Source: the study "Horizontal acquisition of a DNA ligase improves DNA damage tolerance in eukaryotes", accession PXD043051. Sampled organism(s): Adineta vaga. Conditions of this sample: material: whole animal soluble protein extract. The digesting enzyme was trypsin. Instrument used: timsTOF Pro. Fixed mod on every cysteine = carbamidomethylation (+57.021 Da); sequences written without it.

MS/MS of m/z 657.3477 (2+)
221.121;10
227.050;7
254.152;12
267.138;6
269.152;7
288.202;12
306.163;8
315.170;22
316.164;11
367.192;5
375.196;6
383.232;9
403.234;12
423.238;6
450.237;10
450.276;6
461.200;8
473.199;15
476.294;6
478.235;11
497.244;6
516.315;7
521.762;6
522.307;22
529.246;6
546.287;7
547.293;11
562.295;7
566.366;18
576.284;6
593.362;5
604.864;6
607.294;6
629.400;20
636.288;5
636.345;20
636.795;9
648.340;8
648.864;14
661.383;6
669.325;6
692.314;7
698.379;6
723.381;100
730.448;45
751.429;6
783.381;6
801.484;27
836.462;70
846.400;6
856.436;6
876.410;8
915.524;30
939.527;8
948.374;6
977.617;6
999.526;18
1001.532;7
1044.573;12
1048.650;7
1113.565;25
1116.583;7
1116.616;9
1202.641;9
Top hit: SLNYLSNYIAR
Probability correct: 99%
PTMs: none
Chemical formula: C59H92N16O18
Mass error: +2.5 ppm
Intensity explained: 38%
Backbone bonds with an ion: 6 of 10
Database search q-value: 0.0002
Order not fixed by the main ion series: S1-L2, Y8-R11
Identified fragments:
221.121;10 (?)
227.050;7 (?)
254.152;12 (?)
267.138;6 (?)
269.152;7 (?)
288.202;12 (?)
306.163;8 (?)
315.170;22 (b3)
316.164;11 (?)
367.192;5 (?)
375.196;6 (?)
383.232;9 (?)
403.234;12 (?)
423.238;6 (?)
450.237;10 (a4)
450.276;6 (?)
461.200;8 (b4-NH3)
473.199;15 (?)
476.294;6 (?)
478.235;11 (b4)
497.244;6 (?)
516.315;7 (?)
521.762;6 (?)
522.307;22 (y4)
529.246;6 (?)
546.287;7 (?)
547.293;11 (?)
562.295;7 (?)
566.366;18 (?)
576.284;6 (?)
593.362;5 (?)
604.864;6 (?)
607.294;6 (?)
629.400;20 (?)
636.288;5 (?)
636.345;20 (y5)
636.795;9 (?)
648.340;8 (prec-H2O^2)
648.864;14 (?)
661.383;6 (?)
669.325;6 (?)
692.314;7 (?)
698.379;6 (?)
723.381;100 (y6)
730.448;45 (?)
751.429;6 (?)
783.381;6 (?)
801.484;27 (?)
836.462;70 (y7)
846.400;6 (?)
856.436;6 (?)
876.410;8 (?)
915.524;30 (?)
939.527;8 (?)
948.374;6 (?)
977.617;6 (?)
999.526;18 (y8)
1001.532;7 (?)
1044.573;12 (?)
1048.650;7 (?)
1113.565;25 (y9)
1116.583;7 (?)
1116.616;9 (?)
1202.641;9 (?)